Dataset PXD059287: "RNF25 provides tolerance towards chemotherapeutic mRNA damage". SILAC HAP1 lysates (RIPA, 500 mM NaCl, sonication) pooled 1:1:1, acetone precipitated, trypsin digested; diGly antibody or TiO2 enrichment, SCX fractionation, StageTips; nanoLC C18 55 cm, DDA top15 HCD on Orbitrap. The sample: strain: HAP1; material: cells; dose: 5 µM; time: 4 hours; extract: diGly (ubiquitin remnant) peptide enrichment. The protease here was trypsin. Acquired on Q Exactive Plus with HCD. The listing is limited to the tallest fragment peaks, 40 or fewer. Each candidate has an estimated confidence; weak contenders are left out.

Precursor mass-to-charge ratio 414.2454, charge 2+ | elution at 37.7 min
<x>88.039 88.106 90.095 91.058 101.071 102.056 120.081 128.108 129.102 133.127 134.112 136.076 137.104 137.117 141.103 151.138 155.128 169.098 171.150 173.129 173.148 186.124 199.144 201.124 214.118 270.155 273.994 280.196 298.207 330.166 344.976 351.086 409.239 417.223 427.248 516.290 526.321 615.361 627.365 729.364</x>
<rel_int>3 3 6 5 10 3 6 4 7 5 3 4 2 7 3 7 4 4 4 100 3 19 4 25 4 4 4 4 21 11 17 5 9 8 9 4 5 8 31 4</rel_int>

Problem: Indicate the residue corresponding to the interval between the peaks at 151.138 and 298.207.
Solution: For a gap of 147.069, the match is phenylalanine (F), with residue mass 147.068.

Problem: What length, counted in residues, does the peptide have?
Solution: 7 residues.

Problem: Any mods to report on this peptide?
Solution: Modified: yes (a SILAC label on K7).

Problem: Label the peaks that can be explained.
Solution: 151.138 y1, 298.207 y2, 427.248 y3, 526.321 y4, 627.365 y5, 201.124 b2, 133.127 y1-H2O, 134.112 y1-NH3, 280.196 y2-H2O, 409.239 y3-H2O, 173.129 a2, 330.166 TVE internal, 102.056 imm(E), 120.081 imm(F)

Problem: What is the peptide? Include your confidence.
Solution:
- TVTVEFK[+4.0251] [99%]

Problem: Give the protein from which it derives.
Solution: Protein transport protein Sec24C (SEC24C, P53992), residues 788 to 794.

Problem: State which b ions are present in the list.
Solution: b2.

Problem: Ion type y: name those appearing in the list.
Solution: y1, y2, y3, y4 and y5.